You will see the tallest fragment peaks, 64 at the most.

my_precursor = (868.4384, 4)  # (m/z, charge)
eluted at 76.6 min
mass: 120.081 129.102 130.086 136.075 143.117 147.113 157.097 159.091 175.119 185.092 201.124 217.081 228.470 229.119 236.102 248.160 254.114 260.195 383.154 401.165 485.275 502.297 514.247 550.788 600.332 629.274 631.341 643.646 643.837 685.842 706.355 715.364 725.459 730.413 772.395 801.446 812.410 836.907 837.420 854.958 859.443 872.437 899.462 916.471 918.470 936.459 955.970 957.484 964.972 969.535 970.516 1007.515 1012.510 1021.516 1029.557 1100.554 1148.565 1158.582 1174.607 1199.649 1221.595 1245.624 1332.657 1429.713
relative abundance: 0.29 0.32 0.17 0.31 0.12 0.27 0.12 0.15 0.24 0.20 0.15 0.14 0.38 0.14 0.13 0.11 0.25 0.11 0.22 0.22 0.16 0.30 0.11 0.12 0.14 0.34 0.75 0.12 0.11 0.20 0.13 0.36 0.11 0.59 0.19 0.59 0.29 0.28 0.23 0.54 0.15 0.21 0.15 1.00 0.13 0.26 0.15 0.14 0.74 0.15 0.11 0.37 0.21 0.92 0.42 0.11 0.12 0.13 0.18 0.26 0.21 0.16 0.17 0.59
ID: KREVLVEDMVSQEEAQGLPSSELDAVENQLK
Reliability: almost certain
Other possibilities: none found
PTMs: none
Error: -0.0 ppm
Share of listed intensity explained: 73%
Bond coverage: 22 of 30
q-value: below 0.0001
From protein: Zinc finger protein 24 (ZNF24, P17028)
Taxon: Homo sapiens
Precursor neutral mass: 3469.724 Da
Marked peaks:
129.102  y1-H2O
130.086  y1-NH3
147.113  y1
157.097  int. PS-CO
185.092  int. PS
201.124  int. EV-CO
217.081  int. SE
229.119  int. EV
248.160  b4-H2O(2+)
260.195  y2
401.165  int. PSSE
485.275  b8(2+)
502.297  y4
514.247  int. PSSEL
550.788  b9(2+)
600.332  b10(2+)
629.274  int. PSSELD
631.341  y5
643.646  b17(3+)
643.837  b11(2+)
706.355  y13-H2O(2+)
715.364  y13(2+)
725.459  b6
730.413  y6
772.395  b13(2+)
801.446  y7
836.907  b14(2+)
872.437  b15(2+)
899.462  y8-NH3
916.471  y8
936.459  b16(2+)
955.970  b17-H2O(2+)
964.972  b17(2+)
969.535  b8
1012.510  b18-H2O(2+)
1021.516  b18(2+)
1029.557  y9
1148.565  b21-NH3(2+)
1158.582  y10
1199.649  b10
1221.595  b22(2+)
1245.624  y11
1332.657  y12
1429.713  y13

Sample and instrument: The sample comes from Homo sapiens. Conditions of this sample: strain: HEK-293T; material: nuclear extract; extract: mNeonGreen-Trap immunoprecipitation. enzyme=trypsin. Peptides were fragmented with HCD and the spectra were recorded on Orbitrap Exploris 480.